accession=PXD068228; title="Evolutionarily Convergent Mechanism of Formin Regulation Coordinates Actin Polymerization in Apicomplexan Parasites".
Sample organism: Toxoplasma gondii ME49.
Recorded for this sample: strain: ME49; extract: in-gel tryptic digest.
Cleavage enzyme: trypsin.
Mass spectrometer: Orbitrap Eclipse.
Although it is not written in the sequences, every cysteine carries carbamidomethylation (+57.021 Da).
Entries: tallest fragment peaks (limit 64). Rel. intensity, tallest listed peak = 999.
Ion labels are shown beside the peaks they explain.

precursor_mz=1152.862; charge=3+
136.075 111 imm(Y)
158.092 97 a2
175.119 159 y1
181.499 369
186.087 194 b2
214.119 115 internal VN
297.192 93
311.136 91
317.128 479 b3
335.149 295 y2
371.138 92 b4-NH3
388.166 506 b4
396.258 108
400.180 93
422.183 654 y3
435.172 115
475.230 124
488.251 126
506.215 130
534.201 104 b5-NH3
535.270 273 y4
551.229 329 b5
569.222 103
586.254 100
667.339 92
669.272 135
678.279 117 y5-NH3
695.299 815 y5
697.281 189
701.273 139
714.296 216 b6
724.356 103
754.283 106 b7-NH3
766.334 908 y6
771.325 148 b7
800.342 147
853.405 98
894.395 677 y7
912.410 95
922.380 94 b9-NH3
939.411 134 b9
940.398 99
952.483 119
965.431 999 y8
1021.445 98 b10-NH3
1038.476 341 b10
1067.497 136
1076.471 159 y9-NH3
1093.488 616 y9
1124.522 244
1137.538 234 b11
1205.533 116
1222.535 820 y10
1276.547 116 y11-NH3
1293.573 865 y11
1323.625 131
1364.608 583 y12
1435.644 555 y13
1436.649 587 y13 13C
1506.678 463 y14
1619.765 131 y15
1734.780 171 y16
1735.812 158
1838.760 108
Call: NAMAYYGPAVVNADGEVDIAAAAEQAQACLSCR - confident
Calculated mass: 3455.5544 Da
Matched intensity: 79%
Bonds covered: 25 of 32
Protein match: GAPM1a (TGME49_202500, A0A125YZ77)
Protein positions: 272-304
Taxon: Toxoplasma gondii
Neutral mass: 3455.564 Da